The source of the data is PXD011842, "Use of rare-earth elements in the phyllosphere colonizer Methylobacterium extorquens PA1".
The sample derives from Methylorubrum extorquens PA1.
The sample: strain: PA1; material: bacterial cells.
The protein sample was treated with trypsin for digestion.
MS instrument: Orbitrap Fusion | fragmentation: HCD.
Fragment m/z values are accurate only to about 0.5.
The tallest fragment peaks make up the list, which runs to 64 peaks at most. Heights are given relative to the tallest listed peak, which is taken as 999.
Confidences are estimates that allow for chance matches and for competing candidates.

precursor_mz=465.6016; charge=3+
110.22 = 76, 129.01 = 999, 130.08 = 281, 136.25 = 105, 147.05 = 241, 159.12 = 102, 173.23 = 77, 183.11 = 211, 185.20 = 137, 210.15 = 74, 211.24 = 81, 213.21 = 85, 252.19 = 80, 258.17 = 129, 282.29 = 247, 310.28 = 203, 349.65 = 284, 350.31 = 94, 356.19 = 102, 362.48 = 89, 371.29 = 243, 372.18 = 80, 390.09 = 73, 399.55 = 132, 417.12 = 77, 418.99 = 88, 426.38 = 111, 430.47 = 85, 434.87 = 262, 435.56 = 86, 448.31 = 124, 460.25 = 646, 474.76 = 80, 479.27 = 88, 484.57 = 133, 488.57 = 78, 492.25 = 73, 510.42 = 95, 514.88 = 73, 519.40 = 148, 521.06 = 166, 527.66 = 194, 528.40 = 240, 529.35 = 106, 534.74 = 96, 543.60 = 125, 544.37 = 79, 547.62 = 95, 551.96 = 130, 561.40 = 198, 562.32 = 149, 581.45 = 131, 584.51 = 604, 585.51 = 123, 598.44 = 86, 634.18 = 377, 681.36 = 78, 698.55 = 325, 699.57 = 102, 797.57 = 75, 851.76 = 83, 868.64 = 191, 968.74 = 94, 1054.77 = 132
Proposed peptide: KVLSVAVHNHYK
Chance of being right: 99%
Modifications: none
Formula: C64H103N19O16
Precursor mass error: -0.0 ppm
Share of listed intensity explained: 38%
Bonds covered: 9 of 11
Organism: Methylorubrum extorquens
Measured neutral mass: 1393.783 Da
Residues the ladder does not order: N9-H10, Y11-K12
Fragment matches: 310.28 y2, 561.40 y4, 698.55 y5, 797.57 y6, 399.55 y6²⁺, 868.64 y7, 434.87 y7²⁺, 484.57 y8²⁺, 1054.77 y9, 584.51 y10²⁺, 634.18 y11²⁺, 527.66 b5, 598.44 b6, 349.65 b7²⁺, 543.60 b10²⁺, 430.47 y3-NH3, 681.36 y5-NH3, 211.24 b2-NH3, 510.42 b5-NH3, 110.22 immonium H, 136.25 immonium Y, 699.57 y5 13C